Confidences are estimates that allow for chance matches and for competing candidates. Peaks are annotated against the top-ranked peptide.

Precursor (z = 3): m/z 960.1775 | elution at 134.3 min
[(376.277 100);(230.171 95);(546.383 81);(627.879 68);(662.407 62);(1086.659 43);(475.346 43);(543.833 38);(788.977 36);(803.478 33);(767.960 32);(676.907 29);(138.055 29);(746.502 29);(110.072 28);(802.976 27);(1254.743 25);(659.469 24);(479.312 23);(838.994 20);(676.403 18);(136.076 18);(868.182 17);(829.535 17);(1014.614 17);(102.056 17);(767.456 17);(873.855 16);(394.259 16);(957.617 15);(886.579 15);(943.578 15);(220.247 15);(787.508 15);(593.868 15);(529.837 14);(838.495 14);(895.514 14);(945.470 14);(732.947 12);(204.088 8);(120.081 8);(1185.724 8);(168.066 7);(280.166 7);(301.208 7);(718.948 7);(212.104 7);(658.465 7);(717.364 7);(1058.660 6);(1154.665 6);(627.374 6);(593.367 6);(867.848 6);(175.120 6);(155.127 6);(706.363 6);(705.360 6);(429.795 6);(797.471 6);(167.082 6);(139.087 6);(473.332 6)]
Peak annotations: 376.277 -> y(1) +K(tmt), 475.346 -> y(2) +V, 546.383 -> y(3) +A, 659.469 -> y(4) +I, 746.502 -> y(5) +S, 301.208 -> b(1) +(tmt)-A, 658.465 -> b(2) +K(tmt), 787.508 -> b(3) +E, 394.259 -> b(3)++, 886.579 -> b(4) +V, 957.617 -> b(5) +A, 479.312 -> b(5)++, 1086.659 -> b(6) +E, 543.833 -> b(6)++, 1185.724 -> b(7) +V, 593.367 -> b(7)++, 829.535 -> y(6)-CH4SO, 943.578 -> y(7)-CH4SO, 1014.614 -> y(8)-CH4SO, 706.363 -> y(11)-H2O++, 1254.743 -> b(8)-H3PO4, 627.879 -> b(8)-H3PO4++, 676.403 -> b(9)-H3PO4++, 732.947 -> b(10)-H3PO4++, 1058.660 -> a(6), 102.056 -> E immonium, 230.171 -> whole tag, 676.907 -> b(9)-H3PO4++ 13C
Putative IDs:
1. (tmt)-AK(tmt)EVAEVS(ph)PLS(ph)AANM(ox)SIAVK(tmt) (0.95)
PTMs: a TMT 6/10/11-plex tag on the N-terminus, a TMT 6/10/11-plex tag on K2, phosphorylation on S8, phosphorylation on S11, oxidation on M15 and a TMT 6/10/11-plex tag on K20
Molecular formula: C111[13C]12H213N26[15N]3O42P2S
Theoretical neutral mass: 2877.4932 Da
Bond coverage: 12 of 19
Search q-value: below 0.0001
Protein: Voltage-dependent P/Q-type calcium channel subunit alpha-1A (Cacna1a, P97445)
Neutral mass: 2877.511 Da

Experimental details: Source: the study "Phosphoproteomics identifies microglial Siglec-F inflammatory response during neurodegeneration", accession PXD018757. The analysed material came from Mus musculus. Sample details: method: TMT labelled, phosphopeptide enrichment, LC-MS/MS. The proteins had been digested by trypsin. Tandem mass spectra were obtained by HCD.